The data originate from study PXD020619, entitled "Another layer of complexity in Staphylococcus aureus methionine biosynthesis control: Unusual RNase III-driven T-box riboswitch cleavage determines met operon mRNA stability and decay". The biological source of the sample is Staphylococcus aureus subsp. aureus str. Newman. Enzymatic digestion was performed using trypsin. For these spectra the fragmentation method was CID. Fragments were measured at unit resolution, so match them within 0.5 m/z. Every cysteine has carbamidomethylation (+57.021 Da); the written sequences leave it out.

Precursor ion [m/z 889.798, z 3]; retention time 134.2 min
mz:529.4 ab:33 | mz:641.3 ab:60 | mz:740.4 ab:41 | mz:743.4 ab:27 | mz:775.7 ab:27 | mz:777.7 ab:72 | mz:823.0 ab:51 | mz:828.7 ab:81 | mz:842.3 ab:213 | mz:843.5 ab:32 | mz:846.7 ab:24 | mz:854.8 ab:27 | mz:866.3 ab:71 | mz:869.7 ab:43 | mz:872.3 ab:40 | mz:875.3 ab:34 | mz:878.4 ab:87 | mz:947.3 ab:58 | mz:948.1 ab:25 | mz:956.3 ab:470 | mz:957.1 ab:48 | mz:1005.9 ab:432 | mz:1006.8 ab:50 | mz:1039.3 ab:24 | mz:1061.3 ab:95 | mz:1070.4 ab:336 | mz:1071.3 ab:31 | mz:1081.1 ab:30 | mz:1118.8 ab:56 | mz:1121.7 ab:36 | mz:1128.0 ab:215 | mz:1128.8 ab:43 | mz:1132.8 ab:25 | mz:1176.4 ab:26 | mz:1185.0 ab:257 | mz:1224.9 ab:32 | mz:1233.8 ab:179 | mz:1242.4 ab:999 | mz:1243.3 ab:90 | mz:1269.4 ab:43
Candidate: AIDNDEVEVEFFGTMKPFILKPK
Match probability: 90%
Modifications: none
Explained intensity: 71%
Cleavages seen: 7 of 22
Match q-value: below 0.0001
Neutral mass: 2666.372 Da
Residues whose order the peaks leave open: A1-I2, E8-E10, F11-K23
Peak identities: 529.4 = b5, 641.3 = b6-NH3, 777.7 = y13²⁺, 828.7 = y21³⁺, 842.3 = y14²⁺ or y7, 956.3 = y16²⁺, 1005.9 = y17²⁺, 1061.3 = y18-H2O²⁺, 1070.4 = y18²⁺, 1128.0 = y19²⁺, 1185.0 = y20²⁺, 1242.4 = y21²⁺